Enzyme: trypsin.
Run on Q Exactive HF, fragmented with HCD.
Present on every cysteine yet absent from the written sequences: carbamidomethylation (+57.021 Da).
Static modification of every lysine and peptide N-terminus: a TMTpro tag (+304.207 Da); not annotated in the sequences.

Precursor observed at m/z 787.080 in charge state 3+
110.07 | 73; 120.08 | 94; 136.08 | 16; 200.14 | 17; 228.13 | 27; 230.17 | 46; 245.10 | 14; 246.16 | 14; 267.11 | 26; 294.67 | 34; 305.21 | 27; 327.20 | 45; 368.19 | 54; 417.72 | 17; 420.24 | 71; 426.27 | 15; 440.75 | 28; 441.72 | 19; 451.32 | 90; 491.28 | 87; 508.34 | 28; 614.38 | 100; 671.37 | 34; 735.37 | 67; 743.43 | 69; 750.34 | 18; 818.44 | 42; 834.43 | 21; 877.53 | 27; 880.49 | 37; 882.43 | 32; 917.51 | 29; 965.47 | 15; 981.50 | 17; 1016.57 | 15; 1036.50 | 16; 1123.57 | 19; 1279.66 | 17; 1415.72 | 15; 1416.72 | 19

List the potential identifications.
1. DAPM(+15.99)FVVGVNEHEYK [99%]

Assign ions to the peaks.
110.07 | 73 imm(H); 120.08 | 94 imm(F); 136.08 | 16 imm(Y); 200.14 | 17 unknown; 228.13 | 27 unknown; 230.17 | 46 unknown; 245.10 | 14 PM(+15.99) internal; 246.16 | 14 unknown; 267.11 | 26 EH internal; 294.67 | 34 unknown; 305.21 | 27 whole tag; 327.20 | 45 unknown; 368.19 | 54 unknown; 417.72 | 17 unknown; 420.24 | 71 b1; 426.27 | 15 unknown; 440.75 | 28 y4^2; 441.72 | 19 unknown; 451.32 | 90 y1; 491.28 | 87 b2; 508.34 | 28 unknown; 614.38 | 100 y2; 671.37 | 34 b4-CH4SO; 735.37 | 67 b4; 743.43 | 69 y3; 750.34 | 18 unknown; 818.44 | 42 b5-CH4SO; 834.43 | 21 unknown; 877.53 | 27 unknown; 880.49 | 37 y4; 882.43 | 32 b5; 917.51 | 29 b6-CH4SO; 965.47 | 15 unknown; 981.50 | 17 b6; 1016.57 | 15 b7-CH4SO; 1036.50 | 16 unknown; 1123.57 | 19 y6; 1279.66 | 17 y8; 1415.72 | 15 unknown; 1416.72 | 19 unknown

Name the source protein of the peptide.
Glyceraldehyde-3-phosphate dehydrogenase GAPC2, cytosolic (GAPC2, Q9FX54), residues 131 to 145 (not unique: other genes encoding it, 6).

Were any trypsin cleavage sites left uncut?
No, none.

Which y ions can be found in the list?
y1, y2, y3, y4, y6 and y8.